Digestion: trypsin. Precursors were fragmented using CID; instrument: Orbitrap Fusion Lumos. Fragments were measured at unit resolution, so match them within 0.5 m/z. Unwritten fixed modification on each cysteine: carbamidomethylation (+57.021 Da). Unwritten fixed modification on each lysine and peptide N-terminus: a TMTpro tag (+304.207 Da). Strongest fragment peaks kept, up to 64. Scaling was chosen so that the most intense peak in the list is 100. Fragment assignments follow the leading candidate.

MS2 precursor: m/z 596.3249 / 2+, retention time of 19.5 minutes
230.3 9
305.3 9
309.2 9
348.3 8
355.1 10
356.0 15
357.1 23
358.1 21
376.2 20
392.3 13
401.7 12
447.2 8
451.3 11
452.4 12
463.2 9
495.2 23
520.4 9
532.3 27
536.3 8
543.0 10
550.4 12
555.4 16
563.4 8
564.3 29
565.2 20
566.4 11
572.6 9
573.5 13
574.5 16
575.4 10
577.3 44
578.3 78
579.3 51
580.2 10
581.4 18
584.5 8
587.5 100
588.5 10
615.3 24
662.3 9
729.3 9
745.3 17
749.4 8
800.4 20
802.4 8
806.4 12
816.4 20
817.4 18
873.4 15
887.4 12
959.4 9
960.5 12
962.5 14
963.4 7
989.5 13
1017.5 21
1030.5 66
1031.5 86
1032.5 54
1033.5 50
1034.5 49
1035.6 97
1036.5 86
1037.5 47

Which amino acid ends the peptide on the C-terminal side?
Arginine (R).

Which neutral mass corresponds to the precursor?
Applying (m/z − 1.00728) × 2 yields 1190.635 Da.

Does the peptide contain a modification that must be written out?
No modifications to list.

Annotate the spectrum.
y5 447.2
y7 +PA 615.3
y8 +N 729.3
y9 +A 800.4
b1 +S 392.3
b2 +A 463.2
b3 +N 577.3
b5 +PA 745.3
b6 +G 802.4
b7 +A 873.4
b9 +GS 1017.5
p-H2O 2+ 587.5

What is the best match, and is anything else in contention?
1) SANPAGAGSR, secure

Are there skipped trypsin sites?
None present.